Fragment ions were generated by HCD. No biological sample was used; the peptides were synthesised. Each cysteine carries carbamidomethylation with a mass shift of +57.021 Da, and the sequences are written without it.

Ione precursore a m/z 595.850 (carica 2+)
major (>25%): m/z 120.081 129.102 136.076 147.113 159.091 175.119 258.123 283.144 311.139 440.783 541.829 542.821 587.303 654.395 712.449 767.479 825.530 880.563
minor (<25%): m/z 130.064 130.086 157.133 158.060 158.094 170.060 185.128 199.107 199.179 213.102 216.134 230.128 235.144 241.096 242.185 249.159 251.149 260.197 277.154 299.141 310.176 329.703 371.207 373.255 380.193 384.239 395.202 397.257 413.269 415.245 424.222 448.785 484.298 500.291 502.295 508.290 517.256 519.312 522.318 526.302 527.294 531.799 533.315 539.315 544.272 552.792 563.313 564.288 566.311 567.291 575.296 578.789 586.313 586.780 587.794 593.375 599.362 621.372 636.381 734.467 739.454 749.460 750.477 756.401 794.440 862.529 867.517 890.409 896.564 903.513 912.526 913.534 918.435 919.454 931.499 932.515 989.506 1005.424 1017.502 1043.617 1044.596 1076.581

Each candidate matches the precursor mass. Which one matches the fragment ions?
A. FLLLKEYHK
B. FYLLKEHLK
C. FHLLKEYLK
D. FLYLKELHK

B, FYLLKEHLK.

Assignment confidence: 99%
Fragment assignments: imm F 120.08, y1-18 129.10, y1-17 130.09, imm Y 136.08, y1 147.11, y2-18 242.19, internal-YL-28 249.16, internal-HL 251.15, y2 260.20, internal-YL 277.15, a2 283.14, b2 311.14, internal-EHL 380.19, y6(2+) 384.24, internal-KEH 395.20, y3 397.26, b3 424.22, y7(2+) 440.78, y4-18 508.29, y8(2+) 522.32, y4 526.30, y5-18 636.38, y5 654.40, y6-18 749.46, y6 767.48, b6 794.44, y7 880.56, a7 903.51, b7 931.50, y8 1043.62, b8 1044.60